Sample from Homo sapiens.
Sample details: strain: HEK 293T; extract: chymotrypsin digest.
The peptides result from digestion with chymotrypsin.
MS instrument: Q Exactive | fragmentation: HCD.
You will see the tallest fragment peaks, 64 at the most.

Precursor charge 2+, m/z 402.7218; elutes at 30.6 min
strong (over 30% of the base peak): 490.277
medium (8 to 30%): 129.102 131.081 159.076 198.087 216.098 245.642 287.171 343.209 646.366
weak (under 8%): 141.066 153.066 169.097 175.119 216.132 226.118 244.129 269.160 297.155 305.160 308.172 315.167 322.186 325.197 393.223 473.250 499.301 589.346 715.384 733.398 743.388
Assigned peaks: 131.081 -> a2; 141.066 -> b2-H2O; 159.076 -> b2; 169.097 -> int PA; 198.087 -> b3-H2O; 216.098 -> b3; 226.118 -> int SGV-H2O; 244.129 -> int SGV; 245.642 -> y4++; 287.171 -> a4; 297.155 -> b4-H2O; 305.160 -> y2-NH3; 315.167 -> b4; 322.186 -> y2; 325.197 -> int PAR; 393.223 -> y3; 473.250 -> y4-NH3; 490.277 -> y4; 589.346 -> y5; 646.366 -> y6; 715.384 -> y7-H2O; 733.398 -> y7
ID: ASGVPARF, probability 99%
Modifications: none
Calculated mass: 803.4290 Da
Precursor mass error: +0.1 ppm
Cleavages seen: 6 of 7
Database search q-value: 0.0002
Observed mass: 803.429 Da
Order taken from the database: R7-F8